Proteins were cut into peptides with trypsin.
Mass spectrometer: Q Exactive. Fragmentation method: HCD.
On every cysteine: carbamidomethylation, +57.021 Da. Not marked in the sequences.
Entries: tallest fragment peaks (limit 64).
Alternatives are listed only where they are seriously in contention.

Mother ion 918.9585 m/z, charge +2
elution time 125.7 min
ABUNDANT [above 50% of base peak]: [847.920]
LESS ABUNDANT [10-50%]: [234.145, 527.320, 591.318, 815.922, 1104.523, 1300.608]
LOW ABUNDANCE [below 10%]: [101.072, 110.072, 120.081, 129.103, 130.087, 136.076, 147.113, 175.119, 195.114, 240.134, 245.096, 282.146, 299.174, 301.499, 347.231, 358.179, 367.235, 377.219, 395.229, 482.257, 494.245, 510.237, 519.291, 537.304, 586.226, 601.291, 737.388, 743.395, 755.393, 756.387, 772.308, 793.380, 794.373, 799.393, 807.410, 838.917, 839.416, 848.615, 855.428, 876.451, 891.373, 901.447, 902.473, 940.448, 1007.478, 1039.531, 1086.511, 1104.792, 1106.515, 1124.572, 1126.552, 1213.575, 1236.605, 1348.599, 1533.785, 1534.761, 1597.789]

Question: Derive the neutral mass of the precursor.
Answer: First m/z − 1.00728, then × 2: 1835.902 Da.

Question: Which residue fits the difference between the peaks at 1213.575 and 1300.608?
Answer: Peak-to-peak difference 87.033; matches serine (S), residue mass 87.032.

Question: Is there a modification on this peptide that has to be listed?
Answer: Yep: oxidation on M15.

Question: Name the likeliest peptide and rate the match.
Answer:
- AAPPSISSSVFSDPM(ox)ISK [99%]

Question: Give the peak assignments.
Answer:
ion	m/z
imm. F	120.08
y1-H2O	129.10
y1-NH3	130.09
y1	147.11
int. PP	195.11
y2	234.15
b3	240.13
int. PM(ox)	245.10
int. PPS	282.15
y3	347.23
int. PM(ox)I	358.18
int. PPSI	395.23
b6-H2O	519.29
y5-CH4SO	527.32
b6	537.30
y5	591.32
y7	793.38
y15 2+	799.39
y16-CH4SO 2+	815.92
y16-H2O 2+	838.92
y16-NH3 2+	839.42
y16 2+	847.92
y8-CH4SO	876.45
y8	940.45
y10	1126.55
y11	1213.58
y12	1300.61
y15-CH4SO	1533.79
y15	1597.79

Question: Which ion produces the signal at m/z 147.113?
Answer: m/z 147.113 represents y1, namely the last residue (K), charge 1+.

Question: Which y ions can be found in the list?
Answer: y1, y2, y3, y5, y7, y8, y10, y11, y12, y15 and y16.